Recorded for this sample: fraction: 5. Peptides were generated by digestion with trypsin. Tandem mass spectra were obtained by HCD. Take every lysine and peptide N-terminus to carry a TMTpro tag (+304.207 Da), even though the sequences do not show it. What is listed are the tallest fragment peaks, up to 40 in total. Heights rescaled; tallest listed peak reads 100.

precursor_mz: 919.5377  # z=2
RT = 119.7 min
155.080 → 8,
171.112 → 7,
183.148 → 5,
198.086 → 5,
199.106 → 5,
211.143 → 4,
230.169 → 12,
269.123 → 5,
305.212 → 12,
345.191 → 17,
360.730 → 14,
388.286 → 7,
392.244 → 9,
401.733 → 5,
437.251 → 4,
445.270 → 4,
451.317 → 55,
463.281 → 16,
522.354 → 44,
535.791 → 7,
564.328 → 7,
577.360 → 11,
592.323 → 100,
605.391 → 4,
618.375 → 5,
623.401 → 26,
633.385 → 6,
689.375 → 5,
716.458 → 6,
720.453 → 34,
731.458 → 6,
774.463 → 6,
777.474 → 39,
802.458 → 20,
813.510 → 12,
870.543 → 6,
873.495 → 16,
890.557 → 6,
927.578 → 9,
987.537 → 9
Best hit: LEAIIT(+79.97)PPPAK, probability 99%
Modifications: phosphorylation on T6 | Calculated monoisotopic mass: 1837.0611 Da | Error: -0.2 ppm | Share of listed intensity explained: 27% | Backbone bonds with an ion: 6 of 10 | Neutral mass: 1837.061 Da
Annotated peaks: 305.212 is cleaved tag | 451.317 is y1 | 522.354 is y2 | 618.375 is b3 | 716.458 is y4 | 731.458 is b4 | 813.510 is y5 | 870.543 is parent-H3PO4++ | 927.578 is b6-H3PO4